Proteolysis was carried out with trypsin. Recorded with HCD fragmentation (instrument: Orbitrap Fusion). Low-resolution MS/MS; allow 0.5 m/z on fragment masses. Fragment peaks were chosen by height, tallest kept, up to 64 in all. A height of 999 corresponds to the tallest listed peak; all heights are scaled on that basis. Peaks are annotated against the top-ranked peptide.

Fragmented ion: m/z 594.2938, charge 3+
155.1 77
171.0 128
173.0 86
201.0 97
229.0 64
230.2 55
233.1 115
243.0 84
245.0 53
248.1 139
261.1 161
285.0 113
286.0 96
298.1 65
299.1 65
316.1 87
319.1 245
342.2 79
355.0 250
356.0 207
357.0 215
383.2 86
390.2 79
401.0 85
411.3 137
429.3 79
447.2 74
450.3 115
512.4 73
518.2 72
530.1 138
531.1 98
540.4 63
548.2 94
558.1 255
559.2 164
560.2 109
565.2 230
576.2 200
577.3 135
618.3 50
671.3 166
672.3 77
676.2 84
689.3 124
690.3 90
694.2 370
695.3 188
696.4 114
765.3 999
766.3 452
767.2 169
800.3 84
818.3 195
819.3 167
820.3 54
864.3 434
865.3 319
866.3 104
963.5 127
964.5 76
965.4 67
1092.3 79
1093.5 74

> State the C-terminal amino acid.
Lysine (K).

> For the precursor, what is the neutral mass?
From (m/z − 1.00728) × 3 we get 1779.860 Da.

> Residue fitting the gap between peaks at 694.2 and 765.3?
Spacing 71.1 -> alanine (A), residue mass 71.0.

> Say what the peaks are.
* 248.1 = y2 +TK
* 319.1 = y3 +A
* 450.3 = y4 +M
* 565.2 = y5 +D
* 694.2 = y6 +E
* 765.3 = y7 +A
* 383.2 = y7++
* 864.3 = y8 +V
* 963.5 = y9 +V
* 1092.3 = y10 +E
* 201.0 = b2 +EA
* 316.1 = b3 +D
* 429.3 = b4 +L
* 576.2 = b5 +F
* 689.3 = b6 +I
* 818.3 = b7 +E
* 676.2 = y6-H2O
* 298.1 = b3-H2O
* 558.1 = b5-H2O
* 671.3 = b6-H2O
* 800.3 = b7-H2O
* 173.0 = a2
* 548.2 = a5 or y5-NH3
* 672.3 = b6-H2O isotope
* 695.3 = y6 isotope
* 766.3 = y7 isotope
* 964.5 = y9 isotope

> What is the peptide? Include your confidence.
#1 EADLFIEVVAEDMATK (99%)

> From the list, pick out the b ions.
b2, b3, b4, b5, b6 and b7.

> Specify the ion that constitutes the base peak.
That's y7 at m/z 765.3, in other words the last 7 residues (AEDMATK), charge 1+.

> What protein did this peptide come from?
3-hydroxybutyryl-CoA dehydrogenase (HMPREF0389_00746, D6GPX3), residues 79 to 94.